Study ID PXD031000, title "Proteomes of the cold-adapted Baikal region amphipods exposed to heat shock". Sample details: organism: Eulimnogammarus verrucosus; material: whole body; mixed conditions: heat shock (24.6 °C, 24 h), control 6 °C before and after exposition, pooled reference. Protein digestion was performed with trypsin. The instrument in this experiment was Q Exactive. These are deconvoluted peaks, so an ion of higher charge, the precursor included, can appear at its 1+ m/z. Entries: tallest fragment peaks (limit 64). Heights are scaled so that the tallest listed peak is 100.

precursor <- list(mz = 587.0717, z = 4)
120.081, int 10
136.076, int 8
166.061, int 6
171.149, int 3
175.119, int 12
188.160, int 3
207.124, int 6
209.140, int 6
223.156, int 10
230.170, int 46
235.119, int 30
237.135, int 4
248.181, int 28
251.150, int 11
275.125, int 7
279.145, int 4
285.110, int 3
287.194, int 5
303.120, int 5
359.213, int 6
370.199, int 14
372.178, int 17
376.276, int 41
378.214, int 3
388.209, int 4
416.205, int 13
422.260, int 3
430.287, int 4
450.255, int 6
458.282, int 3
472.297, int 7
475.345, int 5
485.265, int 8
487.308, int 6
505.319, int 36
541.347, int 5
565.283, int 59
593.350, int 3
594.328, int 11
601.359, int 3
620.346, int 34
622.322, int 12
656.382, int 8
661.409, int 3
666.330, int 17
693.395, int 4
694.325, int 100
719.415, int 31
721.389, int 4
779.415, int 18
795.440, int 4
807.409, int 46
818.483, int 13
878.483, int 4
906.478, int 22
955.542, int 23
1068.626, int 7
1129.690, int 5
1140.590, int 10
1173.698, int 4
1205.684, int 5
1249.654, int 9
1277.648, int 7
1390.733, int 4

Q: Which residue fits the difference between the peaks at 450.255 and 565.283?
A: The difference is 115.028, which corresponds to aspartate (D), residue mass 115.027.

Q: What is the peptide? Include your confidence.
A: [+229.1629]-GYDELIPHHVHVVDEK[+229.1629] (confidence 99%)

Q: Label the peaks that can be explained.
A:
694.325	b4
565.283	b3
230.170	cleaved tag
807.409	b5
376.276	y1
505.319	y2
620.346	y3
719.415	y4
235.119	int. PH
955.542	y6
779.415	a5
666.330	a4
372.178	int. PHH
818.483	y5
485.265	int. IPHH
136.076	Imm-Y
275.125	int. HH
207.124	int. PH-CO
209.140	int. HV-CO
487.308	y2-H2O
450.255	b2
287.194	b1
237.135	int. HV
1390.733	b10
422.260	a2

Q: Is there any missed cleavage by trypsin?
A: No site was missed.